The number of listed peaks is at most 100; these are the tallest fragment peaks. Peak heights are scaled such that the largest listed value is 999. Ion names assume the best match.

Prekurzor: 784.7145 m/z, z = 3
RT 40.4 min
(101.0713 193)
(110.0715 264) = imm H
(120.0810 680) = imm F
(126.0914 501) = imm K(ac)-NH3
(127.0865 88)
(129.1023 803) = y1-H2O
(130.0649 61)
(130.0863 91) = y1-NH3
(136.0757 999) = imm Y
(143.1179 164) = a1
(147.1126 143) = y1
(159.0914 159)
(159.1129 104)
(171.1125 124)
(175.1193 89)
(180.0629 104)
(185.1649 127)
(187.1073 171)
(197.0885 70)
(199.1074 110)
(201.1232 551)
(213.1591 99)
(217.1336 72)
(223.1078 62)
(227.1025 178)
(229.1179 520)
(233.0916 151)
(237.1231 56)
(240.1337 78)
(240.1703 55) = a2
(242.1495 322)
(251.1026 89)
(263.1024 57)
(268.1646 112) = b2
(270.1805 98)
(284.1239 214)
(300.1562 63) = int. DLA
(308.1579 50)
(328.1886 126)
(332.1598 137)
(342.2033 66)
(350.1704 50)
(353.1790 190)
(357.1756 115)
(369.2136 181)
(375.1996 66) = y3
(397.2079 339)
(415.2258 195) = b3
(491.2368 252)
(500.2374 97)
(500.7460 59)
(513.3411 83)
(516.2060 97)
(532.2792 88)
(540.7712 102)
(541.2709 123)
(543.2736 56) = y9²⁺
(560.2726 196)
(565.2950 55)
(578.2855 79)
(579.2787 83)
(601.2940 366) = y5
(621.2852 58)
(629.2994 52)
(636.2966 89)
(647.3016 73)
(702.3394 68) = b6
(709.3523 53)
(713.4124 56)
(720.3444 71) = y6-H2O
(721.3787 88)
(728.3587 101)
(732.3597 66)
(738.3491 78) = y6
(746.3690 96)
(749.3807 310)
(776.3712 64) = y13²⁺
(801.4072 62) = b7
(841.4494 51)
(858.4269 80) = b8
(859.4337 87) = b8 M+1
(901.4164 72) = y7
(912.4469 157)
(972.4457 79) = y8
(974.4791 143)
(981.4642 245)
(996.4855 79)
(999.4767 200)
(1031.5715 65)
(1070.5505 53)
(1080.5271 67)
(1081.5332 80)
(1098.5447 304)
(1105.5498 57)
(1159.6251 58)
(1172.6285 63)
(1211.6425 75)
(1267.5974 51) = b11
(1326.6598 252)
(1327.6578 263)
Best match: K(ac)PFTEGVGFFDLAYHPENNK
Confidence in the match: almost certain
Molecular formula: C110H154N26O32 | Monoisotopic mass: 2351.1222 Da | Precursor mass error: -0.2 ppm | Matched intensity: 35% | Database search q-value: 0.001 | Species: Streptomyces coelicolor | Observed mass: 2351.122 Da

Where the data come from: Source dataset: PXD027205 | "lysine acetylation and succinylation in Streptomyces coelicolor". Origin (species): Streptomyces coelicolor. Mycelium from TSB with 50 mM glucose was lysed in urea buffer with deacetylase inhibitors, TCA-precipitated and trypsin-digested. Acetyl- or succinyl-lysine peptides were enriched with antibody beads and run by nanoLC-MS/MS, data-dependent top 20, on a Q Exactive Orbitrap. Experimental condition: strain: M145; material: mycelium cells; medium: TSB with 50 mM glucose; time: log phase, 2 days. The proteins underwent trypsin digestion. Which instrument and fragmentation? Q Exactive HF-X and HCD.